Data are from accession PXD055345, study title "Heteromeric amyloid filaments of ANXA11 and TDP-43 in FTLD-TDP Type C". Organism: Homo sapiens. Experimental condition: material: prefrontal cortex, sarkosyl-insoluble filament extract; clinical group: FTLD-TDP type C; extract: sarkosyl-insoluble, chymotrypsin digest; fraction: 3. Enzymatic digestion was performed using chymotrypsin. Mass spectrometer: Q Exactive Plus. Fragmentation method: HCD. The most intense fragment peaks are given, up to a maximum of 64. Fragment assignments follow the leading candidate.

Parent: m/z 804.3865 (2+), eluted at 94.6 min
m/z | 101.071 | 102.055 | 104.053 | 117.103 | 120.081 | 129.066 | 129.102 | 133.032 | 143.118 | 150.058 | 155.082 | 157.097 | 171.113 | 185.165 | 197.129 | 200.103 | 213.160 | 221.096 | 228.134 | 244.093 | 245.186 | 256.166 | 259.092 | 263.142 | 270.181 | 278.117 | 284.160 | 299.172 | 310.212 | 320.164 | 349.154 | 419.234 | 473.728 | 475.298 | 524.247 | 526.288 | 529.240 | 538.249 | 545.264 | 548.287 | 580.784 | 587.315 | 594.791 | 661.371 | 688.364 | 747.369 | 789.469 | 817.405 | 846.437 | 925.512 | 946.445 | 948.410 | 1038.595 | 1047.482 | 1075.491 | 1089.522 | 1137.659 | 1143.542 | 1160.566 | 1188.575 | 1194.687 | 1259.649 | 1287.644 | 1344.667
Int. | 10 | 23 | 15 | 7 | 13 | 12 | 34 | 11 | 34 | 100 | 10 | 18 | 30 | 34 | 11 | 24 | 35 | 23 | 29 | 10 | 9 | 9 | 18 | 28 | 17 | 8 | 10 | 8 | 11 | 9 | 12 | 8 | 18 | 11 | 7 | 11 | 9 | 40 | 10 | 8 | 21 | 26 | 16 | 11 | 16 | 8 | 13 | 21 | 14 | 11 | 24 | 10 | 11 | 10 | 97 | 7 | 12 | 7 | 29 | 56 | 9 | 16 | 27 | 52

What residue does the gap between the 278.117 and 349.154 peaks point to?
A gap of 71.037 fits alanine (A), residue mass 71.037.

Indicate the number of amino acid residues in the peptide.
Residue count: 16.

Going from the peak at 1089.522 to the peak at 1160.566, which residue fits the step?
The gap comes to 71.044. The residue that fits is alanine (A), residue mass 71.037.

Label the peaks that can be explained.
150.06  y1 +M
221.10  y2 +A
278.12  y3 +G
349.15  y4 +A
213.16  b2 +IV
747.37  b7
846.44  b8 +V
1089.52  b10 +DQ
1160.57  b11 +A
1143.54  b11-NH3
185.17  a2
200.10  AGA internal
228.13  VAG internal
299.17  QAV internal
101.07  immonium Q
104.05  immonium M
120.08  immonium F

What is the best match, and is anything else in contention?
* IVFDSANVDQAVAGAM (99%)

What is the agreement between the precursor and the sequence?
The m/z should be 804.3903 in theory, so the error is -4.8 ppm.